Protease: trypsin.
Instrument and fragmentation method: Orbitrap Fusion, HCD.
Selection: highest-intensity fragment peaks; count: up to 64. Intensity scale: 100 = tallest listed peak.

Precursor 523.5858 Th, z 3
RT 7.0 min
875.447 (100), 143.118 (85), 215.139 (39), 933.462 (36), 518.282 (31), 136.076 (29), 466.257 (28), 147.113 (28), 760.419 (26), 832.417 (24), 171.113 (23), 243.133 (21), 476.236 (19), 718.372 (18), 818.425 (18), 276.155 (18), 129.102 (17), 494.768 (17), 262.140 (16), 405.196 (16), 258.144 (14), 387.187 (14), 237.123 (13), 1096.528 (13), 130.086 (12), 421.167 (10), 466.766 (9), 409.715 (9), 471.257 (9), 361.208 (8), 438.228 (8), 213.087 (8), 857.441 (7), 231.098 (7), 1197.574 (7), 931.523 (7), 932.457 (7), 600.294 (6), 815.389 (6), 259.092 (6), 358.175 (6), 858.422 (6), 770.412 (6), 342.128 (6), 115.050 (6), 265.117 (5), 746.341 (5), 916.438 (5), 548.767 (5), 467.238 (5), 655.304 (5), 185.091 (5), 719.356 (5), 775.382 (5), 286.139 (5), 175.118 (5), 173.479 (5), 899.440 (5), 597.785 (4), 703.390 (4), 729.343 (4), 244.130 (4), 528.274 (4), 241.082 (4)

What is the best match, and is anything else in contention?
LEETYTNK[+114.0429]DVDK
Assignment confidence: 0.99

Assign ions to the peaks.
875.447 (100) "unknown", 143.118 (85) "unknown", 215.139 (39) "a2", 933.462 (36) "y7", 518.282 (31) "unknown", 136.076 (29) "Imm-Y", 466.257 (28) "unknown", 147.113 (28) "y1", 760.419 (26) "unknown", 832.417 (24) "y6", 171.113 (23) "unknown", 243.133 (21) "b2", 476.236 (19) "y4", 718.372 (18) "y5", 818.425 (18) "unknown", 276.155 (18) "unknown", 129.102 (17) "y1-H2O", 494.768 (17) "unknown", 262.140 (16) "y2", 405.196 (16) "unknown", 258.144 (14) "unknown", 387.187 (14) "unknown", 237.123 (13) "unknown", 1096.528 (13) "y8", 130.086 (12) "y1-NH3", 421.167 (10) "unknown", 466.766 (9) "unknown", 409.715 (9) "unknown", 471.257 (9) "unknown", 361.208 (8) "y3", 438.228 (8) "unknown", 213.087 (8) "unknown", 857.441 (7) "unknown", 231.098 (7) "unknown", 1197.574 (7) "y9", 931.523 (7) "unknown", 932.457 (7) "unknown", 600.294 (6) "unknown", 815.389 (6) "y6-NH3", 259.092 (6) "unknown", 358.175 (6) "unknown", 858.422 (6) "unknown", 770.412 (6) "unknown", 342.128 (6) "unknown", 115.050 (6) "unknown", 265.117 (5) "unknown", 746.341 (5) "unknown", 916.438 (5) "y7-NH3", 548.767 (5) "y8^2+", 467.238 (5) "y7^2+", 655.304 (5) "y10-NH3^2+", 185.091 (5) "unknown", 719.356 (5) "unknown", 775.382 (5) "unknown", 286.139 (5) "unknown", 175.118 (5) "unknown", 173.479 (5) "unknown", 899.440 (5) "unknown", 597.785 (4) "unknown", 703.390 (4) "unknown", 729.343 (4) "unknown", 244.130 (4) "y2-H2O", 528.274 (4) "unknown", 241.082 (4) "unknown"

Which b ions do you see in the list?
b2.

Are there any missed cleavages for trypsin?
There are none.

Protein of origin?
Hydroxymethylglutaryl-CoA synthase, mitochondrial (Hmgcs2, P54869), residues 343 to 354.

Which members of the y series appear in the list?
y1, y2, y3, y4, y5, y6, y7, y8 and y9.